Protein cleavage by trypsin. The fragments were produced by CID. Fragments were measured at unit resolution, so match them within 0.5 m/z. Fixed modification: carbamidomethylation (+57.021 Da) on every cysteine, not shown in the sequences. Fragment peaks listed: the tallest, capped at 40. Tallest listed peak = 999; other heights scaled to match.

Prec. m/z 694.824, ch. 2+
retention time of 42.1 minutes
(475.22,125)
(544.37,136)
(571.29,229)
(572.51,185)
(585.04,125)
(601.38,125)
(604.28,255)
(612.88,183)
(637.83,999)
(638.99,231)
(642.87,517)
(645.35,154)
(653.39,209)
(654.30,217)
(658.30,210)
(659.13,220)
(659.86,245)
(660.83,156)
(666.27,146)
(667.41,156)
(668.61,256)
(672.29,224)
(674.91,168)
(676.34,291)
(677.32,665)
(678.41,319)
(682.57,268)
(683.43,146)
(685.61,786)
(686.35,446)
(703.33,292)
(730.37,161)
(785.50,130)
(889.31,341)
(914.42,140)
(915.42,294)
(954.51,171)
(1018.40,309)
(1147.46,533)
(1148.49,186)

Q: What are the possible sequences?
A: LQEEWVENADR (prob. 99%)

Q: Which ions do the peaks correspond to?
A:
475.22 y4
604.28 y5 +E
703.33 y6 +V
889.31 y7 +W
1018.40 y8 +E
1147.46 y9 +E
785.50 b6
914.42 b7 +E
658.30 a5
685.61 precursor-H2O++
1148.49 y9 isotope